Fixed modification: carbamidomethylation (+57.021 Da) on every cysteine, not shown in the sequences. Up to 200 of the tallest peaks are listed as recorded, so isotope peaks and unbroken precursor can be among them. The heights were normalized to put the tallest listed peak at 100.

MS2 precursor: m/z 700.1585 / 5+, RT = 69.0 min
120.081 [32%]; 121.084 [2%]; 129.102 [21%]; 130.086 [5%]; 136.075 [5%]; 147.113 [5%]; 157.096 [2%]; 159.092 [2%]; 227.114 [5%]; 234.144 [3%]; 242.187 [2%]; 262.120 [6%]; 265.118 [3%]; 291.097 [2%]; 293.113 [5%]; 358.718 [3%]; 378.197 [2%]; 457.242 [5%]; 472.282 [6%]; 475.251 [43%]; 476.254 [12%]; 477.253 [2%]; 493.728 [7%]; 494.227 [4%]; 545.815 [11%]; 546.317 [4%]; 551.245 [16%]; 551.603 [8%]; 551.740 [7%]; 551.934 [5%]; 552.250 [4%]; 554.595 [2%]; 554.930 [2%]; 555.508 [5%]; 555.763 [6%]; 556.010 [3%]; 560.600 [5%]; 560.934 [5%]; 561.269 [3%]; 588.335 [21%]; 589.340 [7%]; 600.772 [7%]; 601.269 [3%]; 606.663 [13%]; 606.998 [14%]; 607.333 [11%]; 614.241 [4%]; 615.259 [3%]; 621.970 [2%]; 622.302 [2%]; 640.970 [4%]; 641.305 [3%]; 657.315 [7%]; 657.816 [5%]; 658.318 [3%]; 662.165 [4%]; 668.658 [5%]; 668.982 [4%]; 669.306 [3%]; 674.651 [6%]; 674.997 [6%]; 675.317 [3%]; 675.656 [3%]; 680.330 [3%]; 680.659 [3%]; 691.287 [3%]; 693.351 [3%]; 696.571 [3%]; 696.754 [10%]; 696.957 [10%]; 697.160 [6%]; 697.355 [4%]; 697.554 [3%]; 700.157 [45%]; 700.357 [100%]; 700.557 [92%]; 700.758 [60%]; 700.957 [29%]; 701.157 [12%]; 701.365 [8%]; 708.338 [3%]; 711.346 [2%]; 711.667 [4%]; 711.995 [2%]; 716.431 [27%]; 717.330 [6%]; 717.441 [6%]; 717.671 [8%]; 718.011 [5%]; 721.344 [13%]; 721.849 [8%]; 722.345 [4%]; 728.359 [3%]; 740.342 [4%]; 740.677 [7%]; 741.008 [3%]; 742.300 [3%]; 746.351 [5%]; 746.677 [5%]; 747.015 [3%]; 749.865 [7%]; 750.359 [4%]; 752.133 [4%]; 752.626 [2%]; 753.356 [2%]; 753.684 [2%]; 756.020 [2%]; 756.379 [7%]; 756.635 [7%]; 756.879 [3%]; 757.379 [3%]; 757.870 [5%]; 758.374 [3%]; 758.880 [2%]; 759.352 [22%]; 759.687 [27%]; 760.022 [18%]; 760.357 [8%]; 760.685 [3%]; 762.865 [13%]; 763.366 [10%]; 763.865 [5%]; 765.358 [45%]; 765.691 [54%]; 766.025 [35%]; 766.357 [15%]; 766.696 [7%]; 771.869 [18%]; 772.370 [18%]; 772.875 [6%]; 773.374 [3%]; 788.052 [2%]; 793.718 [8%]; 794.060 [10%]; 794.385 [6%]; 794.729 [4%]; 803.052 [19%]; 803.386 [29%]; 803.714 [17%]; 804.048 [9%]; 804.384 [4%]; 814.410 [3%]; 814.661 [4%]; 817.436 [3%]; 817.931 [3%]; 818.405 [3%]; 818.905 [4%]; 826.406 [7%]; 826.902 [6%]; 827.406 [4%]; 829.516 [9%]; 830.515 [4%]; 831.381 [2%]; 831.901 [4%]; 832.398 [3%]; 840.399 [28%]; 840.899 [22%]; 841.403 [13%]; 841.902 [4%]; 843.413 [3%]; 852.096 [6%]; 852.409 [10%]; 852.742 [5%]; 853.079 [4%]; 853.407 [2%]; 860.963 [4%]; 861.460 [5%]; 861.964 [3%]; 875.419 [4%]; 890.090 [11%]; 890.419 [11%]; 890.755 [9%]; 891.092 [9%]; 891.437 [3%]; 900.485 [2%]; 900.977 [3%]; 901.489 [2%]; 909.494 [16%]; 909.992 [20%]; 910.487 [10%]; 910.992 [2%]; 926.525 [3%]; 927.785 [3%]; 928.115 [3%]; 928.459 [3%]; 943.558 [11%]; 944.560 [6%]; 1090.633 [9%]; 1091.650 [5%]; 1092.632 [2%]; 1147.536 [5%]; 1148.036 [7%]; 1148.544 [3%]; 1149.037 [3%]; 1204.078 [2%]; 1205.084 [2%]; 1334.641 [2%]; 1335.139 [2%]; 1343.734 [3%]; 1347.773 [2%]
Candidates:
1. SRPVRDCDDVLQTHPSGTQSGIFNIKLPGSSK (confident)
Mods: only the fixed ones
Monoisotopic mass: 3495.7529 Da
Precursor error: +0.9 ppm
Explained intensity: 71%
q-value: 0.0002
Protein's organism: Homo sapiens
Measured neutral mass: 3495.756 Da
Fragment assignments:
700.357 → precursor^5 iso1
700.557 → precursor^5 iso2
700.758 → precursor^5 iso3
765.691 → b21+++ iso1
765.358 → b21+++
700.157 → precursor^5
475.251 → y5
766.025 → b21+++ iso2
120.081 → F immonium
803.386 → b22+++ iso1
840.399 → b14++
716.431 → y7
840.899 → b14++ iso1
129.102 → y1-H2O
588.335 → y6
909.992 → y18++ iso1
803.052 → b22+++
772.370 → b13++ iso1
771.869 → b13++
803.714 → b22+++ iso2
909.494 → y18++
551.245 → b9++
766.357 → b21+++ iso3
606.998 → y18+++ iso1
841.403 → b14++ iso2
721.344 → b12++
762.865 → b13-H2O++
606.663 → y18+++
476.254 → y5 iso1
890.090 → b24+++
943.558 → y9
890.419 → b24+++ iso1
545.815 → y10++
607.333 → y18+++ iso2
696.957 → precursor-NH3^5 iso1
696.754 → precursor-NH3^5
910.487 → y18++ iso2
763.366 → b13-H2O++ iso1
804.048 → b22+++ iso3
890.755 → b24+++ iso2
1090.633 → y10
829.516 → y8
891.092 → b24+++ iso3
721.849 → b12++ iso1
657.315 → b11++
589.340 → y6 iso1
1148.036 → b21++ iso1
600.772 → b10++
493.728 → b8++
772.875 → b13++ iso2
674.651 → b18+++
472.282 → y9++
944.560 → y9 iso1
697.160 → precursor-NH3^5 iso2
262.120 → FN internal
560.600 → b14+++
457.242 → y5-H2O
746.351 → b20+++
1147.536 → b21++
130.086 → y1-NH3
861.460 → y17++ iso1
657.816 → b11++ iso1
763.865 → b13-H2O++ iso2
560.934 → b14+++ iso1
227.114 → b2-NH3
147.113 → y1
841.902 → b14++ iso3
546.317 → y10++ iso1
697.355 → precursor-NH3^5 iso3
494.227 → b8++ iso1
830.515 → y8 iso1
860.963 → y17++
722.345 → b12++ iso2
640.970 → b17+++
926.525 → y9-NH3
861.964 → y17++ iso2
234.144 → y2
773.374 → b13++ iso3
561.269 → b14+++ iso2
1148.544 → b21++ iso2
927.785 → b25+++
658.318 → b11++ iso2
641.305 → b17+++ iso1
601.269 → b10++ iso1
358.718 → y7++
928.115 → b25+++ iso1
1149.037 → b21++ iso3
1335.139 → b24++ iso1
910.992 → y18++ iso3
622.302 → b16+++ iso1
242.187 → IK internal
621.970 → b16+++
900.485 → y18-H2O++
121.084 → F immonium iso1
378.197 → y4
1204.078 → b22++
1347.773 → y13
1334.641 → b24++
477.253 → y5 iso2

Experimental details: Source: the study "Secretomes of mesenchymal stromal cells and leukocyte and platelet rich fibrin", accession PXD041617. Sampled organism(s): Homo sapiens. Recorded for this sample: material: L-PRF conditioned medium; extract: conditioned medium, 3 kDa ultrafiltration. Digestion was done with trypsin. Instrument: LTQ Orbitrap Elite, HCD.